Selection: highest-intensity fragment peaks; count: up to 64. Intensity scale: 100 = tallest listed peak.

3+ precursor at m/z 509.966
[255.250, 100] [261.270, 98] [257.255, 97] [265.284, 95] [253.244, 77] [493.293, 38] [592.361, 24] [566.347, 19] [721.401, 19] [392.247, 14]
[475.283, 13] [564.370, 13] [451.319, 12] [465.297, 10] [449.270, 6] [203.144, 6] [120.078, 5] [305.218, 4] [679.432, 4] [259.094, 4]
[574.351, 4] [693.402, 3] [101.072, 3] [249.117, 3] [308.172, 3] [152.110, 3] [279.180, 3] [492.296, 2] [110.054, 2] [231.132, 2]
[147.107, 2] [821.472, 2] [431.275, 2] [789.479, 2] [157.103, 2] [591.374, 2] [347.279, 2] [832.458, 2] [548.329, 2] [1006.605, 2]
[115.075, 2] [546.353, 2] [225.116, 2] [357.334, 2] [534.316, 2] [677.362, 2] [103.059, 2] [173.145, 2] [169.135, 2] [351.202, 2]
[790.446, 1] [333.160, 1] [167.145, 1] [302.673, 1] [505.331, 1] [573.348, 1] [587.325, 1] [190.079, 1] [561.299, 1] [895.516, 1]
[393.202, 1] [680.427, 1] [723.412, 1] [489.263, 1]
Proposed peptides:
  [TMTpro]-STVEQLDK[TMTpro] (0.99)
Chemical formula: C54[13C]14H116N12[15N]4O22
Theoretical neutral mass: 1526.8801 Da
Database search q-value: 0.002
Protein's organism: Cricetulus griseus
Precursor neutral mass: 1526.876 Da
Annotated peaks: b2 at 493.293, b3 at 592.361, y2 at 566.347, b4 at 721.401, b1 at 392.247, b2-H2O at 475.283, a3 at 564.370, y1 at 451.319, a2 at 465.297, y3 at 679.432, b3-H2O at 574.351, imm(Q) at 101.072, y4-H2O at 789.479, y2-H2O at 548.329

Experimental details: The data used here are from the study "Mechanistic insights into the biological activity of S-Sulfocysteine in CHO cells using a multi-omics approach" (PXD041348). This one is from Cricetulus griseus. Digestion was done with trypsin. Source instrument: timsTOF Pro.